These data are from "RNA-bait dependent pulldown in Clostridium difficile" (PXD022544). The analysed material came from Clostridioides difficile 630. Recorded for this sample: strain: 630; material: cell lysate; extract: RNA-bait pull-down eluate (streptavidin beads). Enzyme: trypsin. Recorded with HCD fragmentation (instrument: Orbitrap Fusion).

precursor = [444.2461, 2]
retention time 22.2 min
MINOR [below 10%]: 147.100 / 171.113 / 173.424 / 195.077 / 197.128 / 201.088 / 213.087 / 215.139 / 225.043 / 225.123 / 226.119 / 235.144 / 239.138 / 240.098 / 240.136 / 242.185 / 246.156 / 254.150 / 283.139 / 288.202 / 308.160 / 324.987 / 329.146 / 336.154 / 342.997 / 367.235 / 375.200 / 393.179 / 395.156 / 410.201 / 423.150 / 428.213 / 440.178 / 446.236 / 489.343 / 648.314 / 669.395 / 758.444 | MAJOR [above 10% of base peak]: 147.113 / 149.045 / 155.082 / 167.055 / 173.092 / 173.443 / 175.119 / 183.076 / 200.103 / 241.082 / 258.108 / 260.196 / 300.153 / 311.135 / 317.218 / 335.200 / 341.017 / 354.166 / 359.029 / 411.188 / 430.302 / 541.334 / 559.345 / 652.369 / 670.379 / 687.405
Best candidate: EAQELGLK 0.99
Modified residues: none
Elemental formula: C38H66N10O14
Calculated mass: 886.4760 Da
Error: +1.9 ppm
Backbone bonds with an ion: 7 of 7
Protein: Anaerobic ribonucleoside triphosphate reductase (nrdD, Q18CJ6)
Location: 589-596
Ion assignments: 147.11 (y1) | 171.11 (internal LG) | 173.09 (a2) | 183.08 (b2-H2O) | 200.10 (internal AQ) | 201.09 (b2) | 240.10 (internal QE-H2O) | 242.19 (y2-H2O) | 258.11 (internal QE) | 260.20 (y2) | 300.15 (internal ELG) | 311.14 (b3-H2O) | 317.22 (y3) | 329.15 (b3) | 335.20 (y6-H2O 2+) | 428.21 (internal QELG) | 430.30 (y4) | 440.18 (b4-H2O) | 541.33 (y5-H2O) | 559.35 (y5) | 669.40 (y6-H2O) | 670.38 (y6-NH3) | 687.41 (y6) | 758.44 (y7)